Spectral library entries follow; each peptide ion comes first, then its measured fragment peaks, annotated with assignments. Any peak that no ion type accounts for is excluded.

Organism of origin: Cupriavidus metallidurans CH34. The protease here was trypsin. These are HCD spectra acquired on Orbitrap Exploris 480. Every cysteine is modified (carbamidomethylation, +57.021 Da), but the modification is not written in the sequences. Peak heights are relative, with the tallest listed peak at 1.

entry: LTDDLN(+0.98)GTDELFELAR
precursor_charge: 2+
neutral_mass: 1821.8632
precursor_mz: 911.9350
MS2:
175.119 (int. 0.229) [y1]
187.143 (int. 0.198) [a2]
197.129 (int. 0.086) [b2-H2O]
201.123 (int. 0.121) [internal-DL-CO]
203.065 (int. 0.051) [internal-DD-CO]
215.139 (int. 0.243) [b2]
217.083 (int. 0.077) [internal-TD]
229.119 (int. 0.065) [internal-DL]
231.061 (int. 0.046) [internal-DD]
246.155 (int. 0.043) [y2]
261.158 (int. 0.035) [internal-LF]
274.104 (int. 0.128) [internal-N(+0.98)GT]
312.154 (int. 0.067) [b3-H2O]
330.164 (int. 0.053) [b3]
332.108 (int. 0.321) [internal-TDD]
344.144 (int. 0.060) [internal-DDL]
359.239 (int. 0.083) [y3]
417.195 (int. 0.066) [a4]
427.183 (int. 0.093) [b4-H2O]
445.192 (int. 0.282) [b4]
488.281 (int. 0.081) [y4]
635.355 (int. 0.130) [y5]
748.436 (int. 0.115) [y6]
877.474 (int. 0.167) [y7]
992.505 (int. 0.128) [y8]
1093.561 (int. 0.104) [y9]
1150.573 (int. 0.370) [y10]
1247.592 (int. 0.112) [y11-H2O]
1265.600 (int. 1.000) [y11]
1378.697 (int. 0.159) [y12]
1590.718 (int. 0.044) [y14-H2O]
$$$$
Match confidence: 99%

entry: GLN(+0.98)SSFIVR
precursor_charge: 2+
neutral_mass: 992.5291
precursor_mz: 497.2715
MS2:
120.081 (int. 0.068) [F immonium]
143.118 (int. 1.000) [a2]
157.060 (int. 0.013) [internal-SS-H2O]
158.093 (int. 0.011) [y1-NH3]
171.113 (int. 0.225) [b2]
175.071 (int. 0.036) [internal-SS]
175.119 (int. 0.154) [y1]
185.055 (int. 0.011) [internal-N(+0.98)S-H2O]
185.165 (int. 0.012) [internal-IV-CO]
201.122 (int. 0.012) [internal-LN(+0.98)-CO]
203.066 (int. 0.031) [internal-N(+0.98)S]
213.159 (int. 0.014) [internal-IV]
229.118 (int. 0.021) [internal-LN(+0.98)]
233.165 (int. 0.012) [internal-FI-CO]
235.109 (int. 0.012) [internal-SF]
257.161 (int. 0.042) [y2-NH3]
261.160 (int. 0.011) [internal-FI]
272.087 (int. 0.021) [internal-N(+0.98)SS-H2O]
274.187 (int. 0.050) [y2]
286.140 (int. 0.047) [b3]
290.100 (int. 0.012) [internal-N(+0.98)SS]
304.128 (int. 0.012) [internal-SSF-H2O]
322.138 (int. 0.017) [internal-SSF]
348.191 (int. 0.012) [internal-SFI]
370.246 (int. 0.020) [y3-NH3]
387.271 (int. 0.071) [y3]
437.167 (int. 0.025) [internal-N(+0.98)SSF]
488.269 (int. 0.013) [p-H2O 2+]
534.340 (int. 0.110) [y4]
621.372 (int. 0.170) [y5]
690.394 (int. 0.015) [y6-H2O]
708.403 (int. 0.303) [y6]
805.420 (int. 0.085) [y7-H2O]
823.430 (int. 0.644) [y7]
$$$$
Match confidence: 99%

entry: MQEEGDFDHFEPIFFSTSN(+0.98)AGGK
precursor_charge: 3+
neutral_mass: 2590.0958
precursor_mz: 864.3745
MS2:
183.149 (int. 0.303) [internal-PI-CO]
186.123 (int. 0.077) [y2-H2O]
204.134 (int. 0.181) [y2]
211.144 (int. 0.162) [internal-PI]
230.113 (int. 0.051) [internal-QE-CO]
232.111 (int. 0.063) [a2]
240.096 (int. 0.047) [internal-QE-H2O]
243.079 (int. 0.363) [b2-NH3]
253.093 (int. 0.054) [internal-DH]
258.108 (int. 0.132) [internal-QE]
260.106 (int. 0.733) [b2]
261.155 (int. 0.525) [y3]
267.149 (int. 0.105) [internal-FF-CO]
285.134 (int. 0.076) [internal-HF]
295.144 (int. 0.048) [internal-FF]
332.193 (int. 1.000) [y4]
358.213 (int. 0.091) [internal-PIF]
387.152 (int. 0.036) [internal-QEE]
389.149 (int. 0.191) [b3]
396.166 (int. 0.065) [internal-HFE-H2O]
400.161 (int. 0.087) [internal-FDH]
414.178 (int. 0.088) [internal-HFE]
447.219 (int. 0.453) [y5]
516.242 (int. 0.062) [y6-H2O]
529.204 (int. 0.072) [internal-DHFE]
534.251 (int. 0.344) [y6]
617.294 (int. 0.043) [y7-H2O]
635.299 (int. 0.250) [y7]
704.322 (int. 0.059) [y8-H2O]
722.331 (int. 0.566) [y8]
851.390 (int. 0.060) [y9-H2O]
869.401 (int. 0.397) [y9]
998.451 (int. 0.041) [y10-H2O]
1016.467 (int. 0.422) [y10]
1037.469 (int. 0.043) [y19 2+]
1129.561 (int. 0.056) [y11]
1157.507 (int. 0.056) [y21-H2O 2+]
1166.501 (int. 0.042) [y21 2+]
1226.606 (int. 0.449) [y12]
1236.457 (int. 0.046) [b10]
1337.625 (int. 0.060) [y13-H2O]
1338.610 (int. 0.046) [y13-NH3]
1355.639 (int. 0.108) [y13]
1365.506 (int. 0.156) [b11]
1502.722 (int. 0.086) [y14]
1575.655 (int. 0.065) [b13]
$$$$
Match confidence: 99%

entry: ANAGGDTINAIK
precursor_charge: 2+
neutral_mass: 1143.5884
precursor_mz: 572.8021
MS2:
129.102 (int. 0.816) [y1-H2O]
130.086 (int. 0.288) [y1-NH3]
147.113 (int. 0.605) [y1]
158.093 (int. 0.284) [a2]
169.061 (int. 0.342) [b2-NH3]
186.087 (int. 1.000) [b2]
240.100 (int. 0.110) [b3-NH3]
257.126 (int. 0.075) [b3]
260.197 (int. 0.212) [y2]
299.170 (int. 0.118) [internal-INA]
331.237 (int. 0.071) [y3]
400.220 (int. 0.102) [internal-TINA]
445.279 (int. 0.095) [y4]
659.409 (int. 0.159) [y6]
774.435 (int. 0.085) [y7]
831.452 (int. 0.210) [y8]
888.480 (int. 0.409) [y9]
959.519 (int. 0.149) [y10]
$$$$
Match confidence: 99%